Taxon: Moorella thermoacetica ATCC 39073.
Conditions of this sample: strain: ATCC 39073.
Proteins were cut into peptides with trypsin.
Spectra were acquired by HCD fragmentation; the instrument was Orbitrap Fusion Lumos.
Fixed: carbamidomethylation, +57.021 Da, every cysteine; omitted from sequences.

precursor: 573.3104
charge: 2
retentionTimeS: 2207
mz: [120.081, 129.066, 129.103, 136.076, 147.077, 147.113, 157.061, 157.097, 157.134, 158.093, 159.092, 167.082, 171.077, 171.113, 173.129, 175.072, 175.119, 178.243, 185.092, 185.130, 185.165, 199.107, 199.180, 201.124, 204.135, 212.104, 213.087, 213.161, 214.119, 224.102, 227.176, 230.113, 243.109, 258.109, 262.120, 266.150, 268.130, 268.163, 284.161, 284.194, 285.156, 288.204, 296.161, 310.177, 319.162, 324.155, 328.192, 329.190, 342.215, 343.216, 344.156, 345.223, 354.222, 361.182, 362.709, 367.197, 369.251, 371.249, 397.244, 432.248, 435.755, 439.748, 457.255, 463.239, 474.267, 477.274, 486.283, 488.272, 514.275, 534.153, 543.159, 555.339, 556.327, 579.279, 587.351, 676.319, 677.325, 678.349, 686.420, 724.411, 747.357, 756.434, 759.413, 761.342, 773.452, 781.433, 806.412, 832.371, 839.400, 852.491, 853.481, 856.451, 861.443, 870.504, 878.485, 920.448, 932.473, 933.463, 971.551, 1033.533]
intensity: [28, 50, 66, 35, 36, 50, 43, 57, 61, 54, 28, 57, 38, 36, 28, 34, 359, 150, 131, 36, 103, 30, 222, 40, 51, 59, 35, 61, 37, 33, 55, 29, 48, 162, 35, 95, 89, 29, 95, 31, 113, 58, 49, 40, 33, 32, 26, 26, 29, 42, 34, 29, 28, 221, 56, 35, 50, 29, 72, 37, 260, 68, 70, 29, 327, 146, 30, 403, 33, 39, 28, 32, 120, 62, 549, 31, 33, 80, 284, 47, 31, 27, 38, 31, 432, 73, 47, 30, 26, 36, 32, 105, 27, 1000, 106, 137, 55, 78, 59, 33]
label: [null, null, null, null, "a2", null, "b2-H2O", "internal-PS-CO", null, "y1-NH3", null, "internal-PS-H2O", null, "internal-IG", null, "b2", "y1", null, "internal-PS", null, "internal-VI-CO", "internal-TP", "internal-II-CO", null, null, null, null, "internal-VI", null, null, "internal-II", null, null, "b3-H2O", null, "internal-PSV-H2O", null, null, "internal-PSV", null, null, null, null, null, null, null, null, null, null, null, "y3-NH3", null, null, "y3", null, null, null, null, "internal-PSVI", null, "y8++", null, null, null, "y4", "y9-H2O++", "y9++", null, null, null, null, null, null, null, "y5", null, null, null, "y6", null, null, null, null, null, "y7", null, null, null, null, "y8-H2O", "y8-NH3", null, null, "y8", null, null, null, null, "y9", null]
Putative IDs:
  SSTPSVIIGER (99%)
Mods: none
Molecular formula: C48H84N14O18
Explained intensity: 58%
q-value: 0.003
Protein match: Copper amine oxidase-like protein (Moth_2343, Q2RG10)
Peptide ends: one end was not made by the enzyme